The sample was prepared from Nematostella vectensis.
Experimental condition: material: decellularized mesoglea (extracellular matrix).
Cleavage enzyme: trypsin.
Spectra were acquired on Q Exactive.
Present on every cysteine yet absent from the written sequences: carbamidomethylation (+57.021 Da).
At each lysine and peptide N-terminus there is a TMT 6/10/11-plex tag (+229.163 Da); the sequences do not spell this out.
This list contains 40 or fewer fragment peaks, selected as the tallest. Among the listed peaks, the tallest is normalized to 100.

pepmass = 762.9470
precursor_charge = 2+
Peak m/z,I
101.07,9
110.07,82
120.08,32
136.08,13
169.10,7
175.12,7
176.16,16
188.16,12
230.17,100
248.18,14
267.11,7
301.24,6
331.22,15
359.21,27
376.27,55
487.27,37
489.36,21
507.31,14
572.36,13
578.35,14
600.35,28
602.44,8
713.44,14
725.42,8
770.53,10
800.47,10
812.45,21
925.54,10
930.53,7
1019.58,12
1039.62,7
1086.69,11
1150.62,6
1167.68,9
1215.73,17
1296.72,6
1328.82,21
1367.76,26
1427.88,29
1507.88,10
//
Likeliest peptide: EQIISFAMK [very high, 99%]
PTMs: only the fixed ones; Chemical formula: C64[13C]8H119N13[15N]2O18S; Monoisotopic mass: 1523.8787 Da; Error: +0.5 ppm; Bonds covered: 8 of 8; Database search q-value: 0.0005; Protein: Ubiquinone biosynthesis monooxygenase COQ6, mitochondrial (NEMVEDRAFT_v1g182839, A7RWT5); Position in protein: 467-475
Fragment annotation: 376.27 [y1]; 507.31 [y2]; 578.35 [y3]; 725.42 [y4]; 812.45 [y5]; 925.54 [y6]; 359.21 [b1]; 487.27 [b2]; 600.35 [b3]; 713.44 [b4]; 800.47 [b5]; 331.22 [a1]; 572.36 [a3]; 101.07 [Q immonium]; 120.08 [F immonium]; 230.17 [whole tag]